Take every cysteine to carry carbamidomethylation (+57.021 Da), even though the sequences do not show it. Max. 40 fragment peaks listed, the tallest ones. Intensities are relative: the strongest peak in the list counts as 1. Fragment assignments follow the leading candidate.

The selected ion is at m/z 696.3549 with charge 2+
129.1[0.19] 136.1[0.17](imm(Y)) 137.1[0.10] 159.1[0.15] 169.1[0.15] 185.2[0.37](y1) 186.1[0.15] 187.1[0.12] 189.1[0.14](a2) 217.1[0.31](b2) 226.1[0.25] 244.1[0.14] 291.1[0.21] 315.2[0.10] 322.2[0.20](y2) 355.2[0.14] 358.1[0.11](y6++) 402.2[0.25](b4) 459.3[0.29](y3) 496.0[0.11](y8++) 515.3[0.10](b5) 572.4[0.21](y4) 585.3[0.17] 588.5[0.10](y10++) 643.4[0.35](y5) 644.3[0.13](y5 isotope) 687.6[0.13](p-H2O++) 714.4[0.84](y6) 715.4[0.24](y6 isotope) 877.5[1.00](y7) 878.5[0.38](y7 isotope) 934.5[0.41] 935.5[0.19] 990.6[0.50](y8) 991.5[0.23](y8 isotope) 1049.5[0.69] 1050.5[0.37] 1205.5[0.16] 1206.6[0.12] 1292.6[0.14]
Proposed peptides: {"DTGQLYAALHHR[Label:13C(6)15N(4)]": "99%"}
PTMs: a heavy SILAC label on R12
Chemical formula: C54[13C]6H92N16[15N]4O18
Calculated mass: 1390.6981 Da
Bonds covered: 9 of 11
Neutral mass: 1390.695 Da
Stretches of unproven order: D1-T2, G3-Q4

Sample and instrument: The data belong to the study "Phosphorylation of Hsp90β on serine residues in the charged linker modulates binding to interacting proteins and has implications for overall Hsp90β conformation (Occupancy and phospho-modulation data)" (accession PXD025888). Sample from Homo sapiens. Which instrument? Orbitrap Fusion. Fragment masses are of low resolution, good to about 0.5 m/z.